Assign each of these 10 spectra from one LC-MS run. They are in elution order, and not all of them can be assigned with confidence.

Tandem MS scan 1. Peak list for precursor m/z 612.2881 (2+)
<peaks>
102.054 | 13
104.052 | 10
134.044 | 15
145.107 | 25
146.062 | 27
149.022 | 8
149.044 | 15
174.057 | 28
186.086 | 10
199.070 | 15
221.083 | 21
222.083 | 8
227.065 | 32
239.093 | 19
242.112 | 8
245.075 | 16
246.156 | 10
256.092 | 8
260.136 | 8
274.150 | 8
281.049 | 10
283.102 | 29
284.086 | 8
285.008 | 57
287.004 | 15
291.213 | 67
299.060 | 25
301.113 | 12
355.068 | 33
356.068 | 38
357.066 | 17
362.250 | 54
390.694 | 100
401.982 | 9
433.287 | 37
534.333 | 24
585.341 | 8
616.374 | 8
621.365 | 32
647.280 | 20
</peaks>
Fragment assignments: no ion series assigned
Likeliest peptide: no peptide assigned

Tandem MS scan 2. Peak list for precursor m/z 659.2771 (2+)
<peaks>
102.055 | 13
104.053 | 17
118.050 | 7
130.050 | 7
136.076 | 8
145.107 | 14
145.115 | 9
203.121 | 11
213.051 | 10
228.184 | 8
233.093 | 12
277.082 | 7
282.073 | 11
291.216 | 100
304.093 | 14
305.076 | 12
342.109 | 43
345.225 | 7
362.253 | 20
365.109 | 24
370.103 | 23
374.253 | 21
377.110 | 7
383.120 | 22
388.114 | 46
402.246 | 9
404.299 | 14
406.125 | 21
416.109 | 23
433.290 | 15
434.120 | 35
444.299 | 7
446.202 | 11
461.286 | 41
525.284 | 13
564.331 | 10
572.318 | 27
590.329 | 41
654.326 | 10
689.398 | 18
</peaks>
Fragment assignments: no ion series assigned
Likeliest peptide: not identified

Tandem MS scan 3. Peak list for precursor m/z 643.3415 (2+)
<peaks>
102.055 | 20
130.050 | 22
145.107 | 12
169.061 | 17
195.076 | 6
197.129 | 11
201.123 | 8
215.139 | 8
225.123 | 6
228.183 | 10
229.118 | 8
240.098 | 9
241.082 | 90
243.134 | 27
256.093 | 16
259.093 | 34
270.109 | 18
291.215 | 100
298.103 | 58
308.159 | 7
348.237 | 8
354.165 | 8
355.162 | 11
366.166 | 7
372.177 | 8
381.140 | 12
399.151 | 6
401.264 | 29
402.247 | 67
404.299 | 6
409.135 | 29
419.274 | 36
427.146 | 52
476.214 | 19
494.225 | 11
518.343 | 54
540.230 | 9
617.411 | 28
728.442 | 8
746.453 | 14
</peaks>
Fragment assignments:
* 291.215 = y1 +K(itraq4)
* 404.299 = y2 +L
* 518.343 = y3 +N
* 746.453 = y5 +ID
* 540.230 = b3 +(itraq4)-TM(ox)M(ox)
* 728.442 = y5-H2O
Likeliest peptide: (itraq4)-TM(ox)M(ox)IDNLK(itraq4) - 0.40; else other - 0.60

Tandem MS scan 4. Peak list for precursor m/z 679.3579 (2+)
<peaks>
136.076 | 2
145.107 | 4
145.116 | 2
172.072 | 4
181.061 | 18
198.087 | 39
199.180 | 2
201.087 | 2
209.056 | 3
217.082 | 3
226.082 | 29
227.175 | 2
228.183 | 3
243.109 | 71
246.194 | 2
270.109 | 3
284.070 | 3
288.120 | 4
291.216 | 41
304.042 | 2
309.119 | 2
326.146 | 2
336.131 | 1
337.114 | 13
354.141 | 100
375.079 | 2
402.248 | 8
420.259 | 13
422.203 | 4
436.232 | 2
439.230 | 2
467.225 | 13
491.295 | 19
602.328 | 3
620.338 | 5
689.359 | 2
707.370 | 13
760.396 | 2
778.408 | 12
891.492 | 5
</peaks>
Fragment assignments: no ion series assigned
Likeliest peptide: unassigned

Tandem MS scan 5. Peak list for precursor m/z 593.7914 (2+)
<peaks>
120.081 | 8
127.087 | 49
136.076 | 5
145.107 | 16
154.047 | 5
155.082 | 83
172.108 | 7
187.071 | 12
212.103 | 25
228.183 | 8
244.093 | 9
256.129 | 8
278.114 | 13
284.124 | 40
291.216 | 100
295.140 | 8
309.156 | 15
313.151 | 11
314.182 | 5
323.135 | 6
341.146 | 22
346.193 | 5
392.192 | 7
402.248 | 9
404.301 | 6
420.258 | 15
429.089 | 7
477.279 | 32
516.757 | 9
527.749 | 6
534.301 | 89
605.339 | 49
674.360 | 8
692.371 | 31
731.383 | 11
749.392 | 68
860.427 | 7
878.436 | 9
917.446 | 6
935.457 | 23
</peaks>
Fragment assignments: no ion series assigned
Likeliest peptide: unidentified

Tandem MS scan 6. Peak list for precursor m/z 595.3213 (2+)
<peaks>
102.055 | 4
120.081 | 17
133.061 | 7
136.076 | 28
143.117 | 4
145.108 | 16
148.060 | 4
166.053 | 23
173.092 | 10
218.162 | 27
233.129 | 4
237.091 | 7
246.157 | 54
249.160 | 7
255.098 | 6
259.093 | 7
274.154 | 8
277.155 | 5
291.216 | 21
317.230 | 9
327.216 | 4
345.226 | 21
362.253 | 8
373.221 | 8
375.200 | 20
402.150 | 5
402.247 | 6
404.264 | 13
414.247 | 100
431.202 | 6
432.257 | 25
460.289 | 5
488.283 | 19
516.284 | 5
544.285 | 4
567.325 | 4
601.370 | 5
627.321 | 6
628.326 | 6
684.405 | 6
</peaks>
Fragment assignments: no ion series assigned
Likeliest peptide: not identified

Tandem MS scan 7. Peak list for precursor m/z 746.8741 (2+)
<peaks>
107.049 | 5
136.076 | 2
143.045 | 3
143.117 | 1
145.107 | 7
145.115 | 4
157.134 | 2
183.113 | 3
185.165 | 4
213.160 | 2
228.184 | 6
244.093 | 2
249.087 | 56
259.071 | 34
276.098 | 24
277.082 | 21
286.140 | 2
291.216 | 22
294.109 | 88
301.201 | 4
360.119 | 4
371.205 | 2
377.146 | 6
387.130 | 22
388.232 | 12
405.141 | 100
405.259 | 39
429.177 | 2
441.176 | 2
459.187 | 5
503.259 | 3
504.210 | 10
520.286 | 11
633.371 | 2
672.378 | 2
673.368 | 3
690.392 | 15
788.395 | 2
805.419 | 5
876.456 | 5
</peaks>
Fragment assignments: no ion series assigned
Likeliest peptide: none found

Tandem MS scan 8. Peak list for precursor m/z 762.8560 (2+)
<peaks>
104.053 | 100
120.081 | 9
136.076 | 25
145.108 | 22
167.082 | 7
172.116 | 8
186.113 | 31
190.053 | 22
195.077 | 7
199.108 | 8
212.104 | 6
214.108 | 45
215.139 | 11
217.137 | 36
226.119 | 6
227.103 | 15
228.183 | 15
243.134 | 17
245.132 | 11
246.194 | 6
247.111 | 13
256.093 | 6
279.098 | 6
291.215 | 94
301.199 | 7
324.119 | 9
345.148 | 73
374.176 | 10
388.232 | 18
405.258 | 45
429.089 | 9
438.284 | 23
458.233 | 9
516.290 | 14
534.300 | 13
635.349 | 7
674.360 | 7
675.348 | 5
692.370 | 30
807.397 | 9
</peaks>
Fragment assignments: no ion series assigned
Likeliest peptide: no peptide assigned

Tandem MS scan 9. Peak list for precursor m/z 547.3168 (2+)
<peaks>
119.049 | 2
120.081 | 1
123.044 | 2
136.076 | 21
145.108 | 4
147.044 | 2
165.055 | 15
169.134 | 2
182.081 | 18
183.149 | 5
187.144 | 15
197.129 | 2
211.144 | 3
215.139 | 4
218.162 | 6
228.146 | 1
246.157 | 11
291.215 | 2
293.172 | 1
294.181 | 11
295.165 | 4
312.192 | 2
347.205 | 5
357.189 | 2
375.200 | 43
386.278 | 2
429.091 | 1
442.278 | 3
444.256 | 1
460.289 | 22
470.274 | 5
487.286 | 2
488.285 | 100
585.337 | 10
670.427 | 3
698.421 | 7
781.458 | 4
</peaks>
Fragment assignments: no ion series assigned
Likeliest peptide: not identified

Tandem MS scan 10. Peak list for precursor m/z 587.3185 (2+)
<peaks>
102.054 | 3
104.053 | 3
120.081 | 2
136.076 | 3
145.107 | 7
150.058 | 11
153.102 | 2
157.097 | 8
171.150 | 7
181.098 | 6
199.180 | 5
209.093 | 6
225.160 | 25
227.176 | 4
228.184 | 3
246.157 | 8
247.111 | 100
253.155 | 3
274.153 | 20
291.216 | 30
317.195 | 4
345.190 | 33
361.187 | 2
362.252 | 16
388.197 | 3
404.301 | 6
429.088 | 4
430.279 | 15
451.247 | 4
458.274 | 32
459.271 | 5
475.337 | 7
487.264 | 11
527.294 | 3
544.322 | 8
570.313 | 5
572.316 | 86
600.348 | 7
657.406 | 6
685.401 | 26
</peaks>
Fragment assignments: no ion series assigned
Likeliest peptide: unidentified

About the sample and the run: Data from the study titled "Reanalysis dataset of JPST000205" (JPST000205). Taxonomy: Homo sapiens. Sample details: strain: HCT116; material: cells; health: colorectal cancer; itraq mix: metastatic clone (116, 117) vs non-metastatic parent clone (114, 115). The peptides result from digestion with trypsin. Instrument for these spectra: LTQ Orbitrap Velos.